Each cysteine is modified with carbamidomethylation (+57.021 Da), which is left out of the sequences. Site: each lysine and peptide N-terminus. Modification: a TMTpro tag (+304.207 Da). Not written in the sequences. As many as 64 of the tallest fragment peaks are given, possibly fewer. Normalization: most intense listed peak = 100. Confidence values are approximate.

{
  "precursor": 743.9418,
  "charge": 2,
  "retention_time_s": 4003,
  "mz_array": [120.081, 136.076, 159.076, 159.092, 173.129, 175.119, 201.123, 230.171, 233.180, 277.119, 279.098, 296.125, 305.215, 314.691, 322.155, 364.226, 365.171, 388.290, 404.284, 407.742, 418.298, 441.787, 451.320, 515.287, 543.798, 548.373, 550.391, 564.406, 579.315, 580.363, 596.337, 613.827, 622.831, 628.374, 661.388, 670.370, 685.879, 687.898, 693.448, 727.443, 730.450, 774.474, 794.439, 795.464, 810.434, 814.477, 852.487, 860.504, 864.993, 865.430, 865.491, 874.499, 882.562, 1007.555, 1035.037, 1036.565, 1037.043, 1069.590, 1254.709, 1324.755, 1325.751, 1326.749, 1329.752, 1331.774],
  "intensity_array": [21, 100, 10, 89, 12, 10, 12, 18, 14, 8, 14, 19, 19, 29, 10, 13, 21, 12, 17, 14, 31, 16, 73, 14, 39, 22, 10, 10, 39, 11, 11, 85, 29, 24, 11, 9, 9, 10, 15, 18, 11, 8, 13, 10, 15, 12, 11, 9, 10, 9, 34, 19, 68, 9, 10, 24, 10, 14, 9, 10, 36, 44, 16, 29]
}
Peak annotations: 451.320: y(1) +K | 580.363: y(2) +E | 693.448: y(3) +L | 865.491: y(5) +GD | 1069.590: y(7) +FG | 418.298: b(1) +L | 794.439: b(5) | 1036.565: b(7) +LE | 120.081: imm(F) | 305.215: whole tag
Suggested sequence: LFGGDLEK, 0.95
Elemental formula: C56[13C]14H113N11[15N]4O19
Theoretical neutral mass: 1485.8688 Da
Matched intensity: 18%
Backbone bonds with an ion: 5 of 7
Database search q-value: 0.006
Observed mass: 1485.869 Da
Order not fixed by the main ion series: F2-G3, G4-D5

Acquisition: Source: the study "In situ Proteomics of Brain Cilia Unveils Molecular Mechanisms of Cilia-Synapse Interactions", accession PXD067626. The sample originates from Mus musculus. The sample: extract: streptavidin-enriched biotinylated proteins; fraction: fraction 6. Proteolysis was carried out with trypsin. Fragmentation was carried out by HCD.